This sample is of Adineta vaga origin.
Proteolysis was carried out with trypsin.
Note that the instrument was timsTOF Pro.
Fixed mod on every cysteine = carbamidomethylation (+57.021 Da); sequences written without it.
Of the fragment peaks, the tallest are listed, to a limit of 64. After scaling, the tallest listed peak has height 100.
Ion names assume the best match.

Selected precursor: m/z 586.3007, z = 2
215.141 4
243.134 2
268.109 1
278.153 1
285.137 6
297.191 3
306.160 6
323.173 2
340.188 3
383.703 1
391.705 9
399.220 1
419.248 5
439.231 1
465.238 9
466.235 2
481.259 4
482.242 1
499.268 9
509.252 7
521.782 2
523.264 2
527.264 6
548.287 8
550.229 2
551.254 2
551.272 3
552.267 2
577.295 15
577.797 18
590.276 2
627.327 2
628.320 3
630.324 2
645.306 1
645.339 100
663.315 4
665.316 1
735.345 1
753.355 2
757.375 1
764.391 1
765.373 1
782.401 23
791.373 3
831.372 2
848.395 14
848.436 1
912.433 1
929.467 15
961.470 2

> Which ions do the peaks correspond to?
215.141: a2 | 243.134: b2 | 285.137: internal-FH | 306.160: y2 | 323.173: y5^2+ | 340.188: internal-PEI | 391.705: y6^2+ | 419.248: y3 | 465.238: y7^2+ | 499.268: a4 | 509.252: b4-18 | 521.782: y8^2+ | 527.264: b4 | 548.287: y4 | 577.295: parent-18^2+ | 577.797: parent-18^2+ isotope | 627.327: y5-18 | 645.339: y5 | 735.345: b6-18 | 753.355: b6 | 764.391: y6-18 | 765.373: y6-17 | 782.401: y6 | 848.436: b7-18 | 912.433: y7-17 | 929.467: y7

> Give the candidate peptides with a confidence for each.
EIFHPEIMR - 0.99

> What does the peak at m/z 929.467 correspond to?
Assignment for m/z 929.467: y7, i.e. the last 7 residues (FHPEIMR), charge 1+.